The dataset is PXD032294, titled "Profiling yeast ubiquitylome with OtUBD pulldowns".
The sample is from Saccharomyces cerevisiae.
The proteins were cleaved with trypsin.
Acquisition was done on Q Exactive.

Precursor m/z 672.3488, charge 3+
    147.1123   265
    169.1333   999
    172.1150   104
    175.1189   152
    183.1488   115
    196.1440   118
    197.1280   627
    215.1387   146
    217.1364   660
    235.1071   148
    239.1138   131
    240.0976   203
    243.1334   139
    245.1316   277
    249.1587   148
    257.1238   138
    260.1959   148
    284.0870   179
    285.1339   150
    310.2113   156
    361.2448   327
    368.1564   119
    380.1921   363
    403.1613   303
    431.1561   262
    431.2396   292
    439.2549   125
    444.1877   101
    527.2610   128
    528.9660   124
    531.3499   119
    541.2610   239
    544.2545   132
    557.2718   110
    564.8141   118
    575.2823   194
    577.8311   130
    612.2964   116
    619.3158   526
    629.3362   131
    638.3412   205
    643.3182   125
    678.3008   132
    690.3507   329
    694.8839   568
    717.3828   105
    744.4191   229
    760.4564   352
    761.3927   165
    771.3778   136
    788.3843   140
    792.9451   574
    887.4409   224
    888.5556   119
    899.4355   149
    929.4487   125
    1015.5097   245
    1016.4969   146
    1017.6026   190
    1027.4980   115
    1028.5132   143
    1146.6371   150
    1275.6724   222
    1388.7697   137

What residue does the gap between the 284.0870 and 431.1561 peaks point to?
Subtraction gives 147.0691, which matches the residue mass of phenylalanine (F) (147.0684).

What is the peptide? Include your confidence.
[Gln->pyro-Glu]-QGDFPVIEEEKTQAVTLK
Confidence in the match: 0.99
Lower-ranked matches: none

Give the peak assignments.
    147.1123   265 y1
    169.1333   999 ?
    172.1150   104 ?
    175.1189   152 ?
    183.1488   115 ?
    196.1440   118 ?
    197.1280   627 ?
    215.1387   146 ?
    217.1364   660 ?
    235.1071   148 ?
    239.1138   131 ?
    240.0976   203 ?
    243.1334   139 ?
    245.1316   277 ?
    249.1587   148 ?
    257.1238   138 ?
    260.1959   148 y2
    284.0870   179 b3
    285.1339   150 ?
    310.2113   156 int PVI
    361.2448   327 y3
    368.1564   119 ?
    380.1921   363 ?
    403.1613   303 a4
    431.1561   262 b4
    431.2396   292 ?
    439.2549   125 int PVIE
    444.1877   101 ?
    527.2610   128 ?
    528.9660   124 ?
    531.3499   119 y5
    541.2610   239 ?
    544.2545   132 ?
    557.2718   110 ?
    564.8141   118 y10-H2O^2
    575.2823   194 ?
    577.8311   130 ?
    612.2964   116 ?
    619.3158   526 ?
    629.3362   131 y11-H2O^2
    638.3412   205 y11^2
    643.3182   125 ?
    678.3008   132 ?
    690.3507   329 ?
    694.8839   568 y12^2
    717.3828   105 ?
    744.4191   229 y13^2
    760.4564   352 y7
    761.3927   165 ?
    771.3778   136 ?
    788.3843   140 ?
    792.9451   574 y14^2
    887.4409   224 ?
    888.5556   119 y8
    899.4355   149 ?
    929.4487   125 ?
    1015.5097   245 ?
    1016.4969   146 ?
    1017.6026   190 y9
    1027.4980   115 ?
    1028.5132   143 ?
    1146.6371   150 y10
    1275.6724   222 y11
    1388.7697   137 y12